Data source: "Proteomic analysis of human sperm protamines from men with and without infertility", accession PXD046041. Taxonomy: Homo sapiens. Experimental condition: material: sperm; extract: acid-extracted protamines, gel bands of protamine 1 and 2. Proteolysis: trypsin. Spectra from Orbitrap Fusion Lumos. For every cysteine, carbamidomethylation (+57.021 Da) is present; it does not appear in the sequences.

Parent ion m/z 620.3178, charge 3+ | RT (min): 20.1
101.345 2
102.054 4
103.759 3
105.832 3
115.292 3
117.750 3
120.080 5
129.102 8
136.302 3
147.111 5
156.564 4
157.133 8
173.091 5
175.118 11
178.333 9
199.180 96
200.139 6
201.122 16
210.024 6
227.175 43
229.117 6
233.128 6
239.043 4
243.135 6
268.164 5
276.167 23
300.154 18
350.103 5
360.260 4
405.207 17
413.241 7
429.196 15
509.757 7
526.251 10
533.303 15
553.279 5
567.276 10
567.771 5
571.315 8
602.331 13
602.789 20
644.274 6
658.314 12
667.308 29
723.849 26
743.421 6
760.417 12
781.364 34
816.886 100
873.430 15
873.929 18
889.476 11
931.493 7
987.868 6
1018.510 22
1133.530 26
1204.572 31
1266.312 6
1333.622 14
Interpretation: ILADIEADEENLKETR, secure, 99%
PTMs: none
Calculated monoisotopic mass: 1857.9320 Da
Precursor mass error: -0.2 ppm
Matched intensity: 79%
Cleavages seen: 14 of 15
From protein: Protein FAM161A (FAM161A, Q3B820)
Location: 472-487
Taxon: Homo sapiens
Precursor neutral mass: 1857.932 Da
Assignments: y1 = 175.12 | y2 = 276.17 | y3 = 405.21 | y4 = 533.30 | y6 = 760.42 | y7 = 889.48 | y8 = 1018.51 | y8²⁺ = 509.76 | y9 = 1133.53 | y9²⁺ = 567.28 | y10 = 1204.57 | y10²⁺ = 602.79 | y11 = 1333.62 | y11²⁺ = 667.31 | y12²⁺ = 723.85 | y13²⁺ = 781.36 | y14²⁺ = 816.89 | y15²⁺ = 873.43 | b2 = 227.18 | b4 = 413.24 | y11-H2O²⁺ = 658.31 | a2 = 199.18 | internal DI-CO = 201.12 | internal DI = 229.12 | internal LAD = 300.15 | internal ADIE = 429.20 | immonium E = 102.05 | y15²⁺ M+1 = 873.93